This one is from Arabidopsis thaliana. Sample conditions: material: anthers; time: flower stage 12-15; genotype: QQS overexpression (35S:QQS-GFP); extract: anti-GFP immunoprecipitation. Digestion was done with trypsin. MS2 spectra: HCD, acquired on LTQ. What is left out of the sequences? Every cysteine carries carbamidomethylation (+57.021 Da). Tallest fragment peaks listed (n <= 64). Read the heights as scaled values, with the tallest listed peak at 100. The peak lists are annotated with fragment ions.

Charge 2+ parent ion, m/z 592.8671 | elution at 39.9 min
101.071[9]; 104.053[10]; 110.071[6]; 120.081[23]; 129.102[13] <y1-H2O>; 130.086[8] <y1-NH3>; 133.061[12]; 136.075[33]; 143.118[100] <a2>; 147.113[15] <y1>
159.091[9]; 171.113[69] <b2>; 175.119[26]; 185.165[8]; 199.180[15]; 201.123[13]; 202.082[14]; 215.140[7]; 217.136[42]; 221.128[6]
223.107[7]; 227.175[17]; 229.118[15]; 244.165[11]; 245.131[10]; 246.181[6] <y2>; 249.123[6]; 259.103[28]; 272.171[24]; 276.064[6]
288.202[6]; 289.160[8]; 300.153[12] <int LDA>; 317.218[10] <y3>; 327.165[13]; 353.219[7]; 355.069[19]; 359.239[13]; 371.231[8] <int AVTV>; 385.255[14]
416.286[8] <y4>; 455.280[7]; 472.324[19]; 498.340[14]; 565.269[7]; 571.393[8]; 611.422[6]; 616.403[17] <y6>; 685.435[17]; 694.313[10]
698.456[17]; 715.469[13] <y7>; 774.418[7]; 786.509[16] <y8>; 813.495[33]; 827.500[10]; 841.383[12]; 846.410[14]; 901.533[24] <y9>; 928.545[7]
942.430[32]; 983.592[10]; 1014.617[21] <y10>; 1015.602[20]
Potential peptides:
1. AVLDAVTVVAVK | 99%
Modifications: none | Precursor mass error: +1.7 ppm | Matched intensity: 33% | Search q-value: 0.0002 | Order taken from the database: A1-V2, T7-V8
Likely co-fragmented peptide: MITFEEFNR/2 at m/z 593.78, with y1 175.119, b2 245.131, y2 289.160, y4 565.269, y5 694.313, y6 841.383, y7 942.430